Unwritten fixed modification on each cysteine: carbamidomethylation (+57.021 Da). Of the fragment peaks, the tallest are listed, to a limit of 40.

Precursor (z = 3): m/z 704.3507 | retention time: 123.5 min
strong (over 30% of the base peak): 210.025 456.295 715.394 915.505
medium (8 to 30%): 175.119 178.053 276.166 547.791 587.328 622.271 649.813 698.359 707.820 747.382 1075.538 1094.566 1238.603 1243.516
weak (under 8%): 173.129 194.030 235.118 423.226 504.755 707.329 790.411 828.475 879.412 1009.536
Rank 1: SRDAKDTVYCSIQMPIAR (90%)
Modified residues: only the fixed ones; Formula: C88H147N27O29S2; Calculated mass: 2110.0299 Da; Precursor error: +0.2 ppm; Share of listed intensity explained: 42%; Cleavages seen: 8 of 17; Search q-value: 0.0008; Protein: Uncharacterized protein (PP_5677, A0A140FWM9); Position in protein: 2-19; Precursor neutral mass: 2110.030 Da; Order not shown by the fragments: S1-V8, P15-A17
Labelled peaks: 175.119 = y(1), 456.295 = y(4), 587.328 = y(5), 698.359 = parent-H2O³⁺, 715.394 = y(6), 828.475 = y(7), 915.505 = y(8), 1075.538 = y(9), 1238.603 = y(10)

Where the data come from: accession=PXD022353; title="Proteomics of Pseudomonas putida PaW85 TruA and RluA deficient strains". This one is from Pseudomonas putida KT2440. Recorded for this sample: strain: PaW85 (KT2440 isogenic); material: whole cells; genotype: rluA deletion; medium: M9 glucose + casamino acids; time: mid-log phase. For digestion, trypsin was used. Data were collected on LTQ Orbitrap XL.